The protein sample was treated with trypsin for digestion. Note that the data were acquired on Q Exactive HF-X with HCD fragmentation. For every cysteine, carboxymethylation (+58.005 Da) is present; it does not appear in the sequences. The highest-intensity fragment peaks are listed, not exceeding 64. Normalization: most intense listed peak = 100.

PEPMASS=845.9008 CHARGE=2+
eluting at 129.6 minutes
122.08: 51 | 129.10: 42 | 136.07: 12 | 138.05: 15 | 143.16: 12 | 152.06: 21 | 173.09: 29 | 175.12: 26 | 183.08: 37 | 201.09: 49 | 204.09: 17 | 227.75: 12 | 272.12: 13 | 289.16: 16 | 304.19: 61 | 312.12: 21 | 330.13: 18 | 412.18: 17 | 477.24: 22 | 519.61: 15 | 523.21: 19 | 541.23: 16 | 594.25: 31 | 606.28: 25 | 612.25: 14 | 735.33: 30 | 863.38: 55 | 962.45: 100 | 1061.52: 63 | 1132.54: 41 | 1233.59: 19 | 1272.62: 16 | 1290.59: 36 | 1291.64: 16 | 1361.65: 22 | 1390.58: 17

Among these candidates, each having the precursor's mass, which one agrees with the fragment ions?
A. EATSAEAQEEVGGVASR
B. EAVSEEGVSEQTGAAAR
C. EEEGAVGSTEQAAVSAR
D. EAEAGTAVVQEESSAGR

D.

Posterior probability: 0.99
Explained peaks: a2 at 173.09, y1 at 175.12, b2-H2O at 183.08, b2 at 201.09, int(AEA) at 272.12, b3-H2O at 312.12, b3 at 330.13, y5 at 477.24, b6-H2O at 541.23, y6 at 606.28, b7-H2O at 612.25, y7 at 735.33, y8 at 863.38, y9 at 962.45, y10 at 1061.52, y11 at 1132.54, y12 at 1233.59, y13-H2O at 1272.62, y14 at 1361.65